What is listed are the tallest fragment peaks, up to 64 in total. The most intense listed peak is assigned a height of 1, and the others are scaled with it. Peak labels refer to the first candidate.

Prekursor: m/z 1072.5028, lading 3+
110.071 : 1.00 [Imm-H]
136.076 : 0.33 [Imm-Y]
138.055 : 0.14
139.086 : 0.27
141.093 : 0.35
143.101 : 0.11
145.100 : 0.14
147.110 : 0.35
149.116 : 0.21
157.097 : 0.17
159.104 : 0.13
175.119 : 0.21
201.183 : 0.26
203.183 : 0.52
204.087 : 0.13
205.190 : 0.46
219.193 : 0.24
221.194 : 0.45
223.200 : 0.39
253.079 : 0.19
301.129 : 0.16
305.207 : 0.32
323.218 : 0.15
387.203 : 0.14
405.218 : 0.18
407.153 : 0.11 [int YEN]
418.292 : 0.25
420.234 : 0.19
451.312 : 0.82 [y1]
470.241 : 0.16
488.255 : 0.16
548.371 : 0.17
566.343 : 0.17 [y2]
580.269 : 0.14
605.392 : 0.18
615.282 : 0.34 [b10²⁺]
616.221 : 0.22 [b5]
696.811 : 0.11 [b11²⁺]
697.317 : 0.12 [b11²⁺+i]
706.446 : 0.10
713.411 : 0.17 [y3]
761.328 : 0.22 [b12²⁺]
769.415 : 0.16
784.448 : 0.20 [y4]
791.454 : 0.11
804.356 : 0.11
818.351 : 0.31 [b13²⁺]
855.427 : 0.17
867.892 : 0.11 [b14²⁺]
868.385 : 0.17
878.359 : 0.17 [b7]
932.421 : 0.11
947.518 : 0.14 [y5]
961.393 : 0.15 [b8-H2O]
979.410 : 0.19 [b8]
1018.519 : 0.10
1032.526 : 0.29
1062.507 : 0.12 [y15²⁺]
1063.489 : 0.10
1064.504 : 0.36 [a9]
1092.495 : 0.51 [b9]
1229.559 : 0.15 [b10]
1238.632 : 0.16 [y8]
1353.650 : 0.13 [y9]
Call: NDRDDYVTIHYENVQDGYAYAFDK(itraq8)
Estimated confidence: 99%
Alternative assignments: -
PTMs: an iTRAQ 8-plex tag on K24
Calculated monoisotopic mass: 3214.4786 Da
Mass error: +2.5 ppm
Protein's organism: Penaeus vannamei
Measured neutral mass: 3214.487 Da
Stretches of unproven order: N1-D5, Y6-V7, G17-A19

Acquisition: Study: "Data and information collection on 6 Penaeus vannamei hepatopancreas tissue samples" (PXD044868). The sample comes from Penaeus vannamei. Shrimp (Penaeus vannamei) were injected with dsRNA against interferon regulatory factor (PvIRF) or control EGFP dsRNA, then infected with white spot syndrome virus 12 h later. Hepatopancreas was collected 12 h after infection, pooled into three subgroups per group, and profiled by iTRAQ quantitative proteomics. Sample conditions: material: hepatopancreas; treatment: white spot syndrome virus infection; time: 12 h post infection. Digestion protease: trypsin. Instrument: Q Exactive HF.